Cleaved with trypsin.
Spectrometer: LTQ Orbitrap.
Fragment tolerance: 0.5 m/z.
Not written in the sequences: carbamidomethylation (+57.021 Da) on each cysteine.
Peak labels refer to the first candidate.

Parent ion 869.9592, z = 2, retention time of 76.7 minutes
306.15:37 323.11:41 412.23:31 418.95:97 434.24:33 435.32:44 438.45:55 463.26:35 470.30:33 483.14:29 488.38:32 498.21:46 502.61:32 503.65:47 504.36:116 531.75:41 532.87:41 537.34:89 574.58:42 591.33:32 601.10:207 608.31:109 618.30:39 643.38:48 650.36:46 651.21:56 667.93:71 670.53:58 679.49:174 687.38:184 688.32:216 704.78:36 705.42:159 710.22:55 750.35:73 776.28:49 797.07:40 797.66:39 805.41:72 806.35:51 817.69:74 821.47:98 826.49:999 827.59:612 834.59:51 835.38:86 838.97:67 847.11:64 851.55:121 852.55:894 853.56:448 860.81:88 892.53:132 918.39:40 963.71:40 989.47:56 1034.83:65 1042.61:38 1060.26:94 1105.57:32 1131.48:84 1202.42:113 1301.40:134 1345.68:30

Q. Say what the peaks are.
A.
537.34  y4
608.31  y5 +A
679.49  y6 +A
750.35  y7 +A
821.47  y8 +A
892.53  y9 +A
1105.57  y12 +AAA
705.42  b8
776.28  b9 +A
918.39  b11 +AA
989.47  b12 +A
1060.26  b13 +A
1131.48  b14 +A
1202.42  b15 +A
1301.40  b16 +V
591.33  y5-NH3
687.38  b8-H2O
688.32  b8-NH3
1042.61  b13-H2O
306.15  a3
860.81  p-H2O++

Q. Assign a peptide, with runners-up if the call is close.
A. YGLSAAAAAAAAAAAVEQR[Label:13C(6)]
Match probability: 99%

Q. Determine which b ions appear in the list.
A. b8, b9, b11, b12, b13, b14, b15 and b16.

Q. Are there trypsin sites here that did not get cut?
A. No missed cleavages.

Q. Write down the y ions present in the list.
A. y4, y5, y6, y7, y8, y9 and y12.